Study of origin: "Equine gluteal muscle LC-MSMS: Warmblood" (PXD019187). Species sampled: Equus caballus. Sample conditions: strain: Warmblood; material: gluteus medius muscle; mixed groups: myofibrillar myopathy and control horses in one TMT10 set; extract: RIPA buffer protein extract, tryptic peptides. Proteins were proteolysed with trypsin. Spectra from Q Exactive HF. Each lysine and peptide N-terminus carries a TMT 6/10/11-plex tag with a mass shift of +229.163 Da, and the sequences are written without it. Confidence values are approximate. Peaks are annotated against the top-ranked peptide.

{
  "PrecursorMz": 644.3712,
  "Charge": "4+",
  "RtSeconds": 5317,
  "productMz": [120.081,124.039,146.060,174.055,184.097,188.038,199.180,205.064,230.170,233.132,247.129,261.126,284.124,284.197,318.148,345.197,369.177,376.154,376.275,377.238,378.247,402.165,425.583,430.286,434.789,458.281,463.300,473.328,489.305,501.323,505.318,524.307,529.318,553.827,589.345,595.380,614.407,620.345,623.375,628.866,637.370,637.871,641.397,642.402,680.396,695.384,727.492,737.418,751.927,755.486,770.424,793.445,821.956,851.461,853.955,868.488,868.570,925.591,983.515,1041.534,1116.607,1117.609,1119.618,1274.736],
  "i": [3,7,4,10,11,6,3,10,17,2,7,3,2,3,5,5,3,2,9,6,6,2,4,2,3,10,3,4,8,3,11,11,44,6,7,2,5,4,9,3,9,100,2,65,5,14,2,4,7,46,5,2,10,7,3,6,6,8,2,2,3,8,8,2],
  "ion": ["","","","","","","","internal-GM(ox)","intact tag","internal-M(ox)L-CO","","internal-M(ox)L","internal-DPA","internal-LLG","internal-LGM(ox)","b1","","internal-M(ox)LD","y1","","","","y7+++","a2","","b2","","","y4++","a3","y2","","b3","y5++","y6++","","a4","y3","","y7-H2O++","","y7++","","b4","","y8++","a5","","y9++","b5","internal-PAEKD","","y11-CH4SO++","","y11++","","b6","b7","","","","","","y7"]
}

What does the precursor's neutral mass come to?
Using (m/z − 1.00728) × 4, the mass is 2573.456 Da.

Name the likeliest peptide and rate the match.
DLAILLGM(ox)LDPAEKDEK (secure, 99%)